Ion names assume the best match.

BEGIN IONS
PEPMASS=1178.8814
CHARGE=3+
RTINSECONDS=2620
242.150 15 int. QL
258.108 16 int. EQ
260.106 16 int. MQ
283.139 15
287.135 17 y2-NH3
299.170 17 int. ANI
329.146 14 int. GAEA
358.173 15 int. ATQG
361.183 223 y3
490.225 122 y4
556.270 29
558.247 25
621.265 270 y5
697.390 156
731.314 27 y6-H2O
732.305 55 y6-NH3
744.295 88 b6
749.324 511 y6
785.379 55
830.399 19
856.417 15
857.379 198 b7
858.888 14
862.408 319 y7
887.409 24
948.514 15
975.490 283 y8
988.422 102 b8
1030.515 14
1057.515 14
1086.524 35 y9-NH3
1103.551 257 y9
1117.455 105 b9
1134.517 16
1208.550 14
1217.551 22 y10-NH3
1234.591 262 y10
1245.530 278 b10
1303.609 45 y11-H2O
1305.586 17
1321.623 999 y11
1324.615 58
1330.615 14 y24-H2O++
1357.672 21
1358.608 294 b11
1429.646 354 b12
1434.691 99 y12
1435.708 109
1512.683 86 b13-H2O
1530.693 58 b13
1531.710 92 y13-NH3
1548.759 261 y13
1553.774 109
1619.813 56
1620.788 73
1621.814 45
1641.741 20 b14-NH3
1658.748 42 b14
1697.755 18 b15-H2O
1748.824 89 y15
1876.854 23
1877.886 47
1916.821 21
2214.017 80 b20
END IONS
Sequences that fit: {"DNETFHLMEQLATQGAEANISMQLIQMEGER": "99%"}
Modified residues: none | Formula: C147H236N42O53S3 | Mass error: -0.0 ppm | Matched intensity: 85% | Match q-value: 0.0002 | Protein match: Signal peptidase I (lepB, A0AAE7ART3) | Species: Helicobacter pylori | Neutral mass: 3533.622 Da | Residues the ladder does not order: D1-H6, G15-A16, E17-A18, G29-R31

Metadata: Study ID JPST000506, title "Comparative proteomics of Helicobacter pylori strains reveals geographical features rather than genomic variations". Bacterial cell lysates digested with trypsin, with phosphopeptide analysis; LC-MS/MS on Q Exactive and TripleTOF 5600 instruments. The proteins were cleaved with trypsin.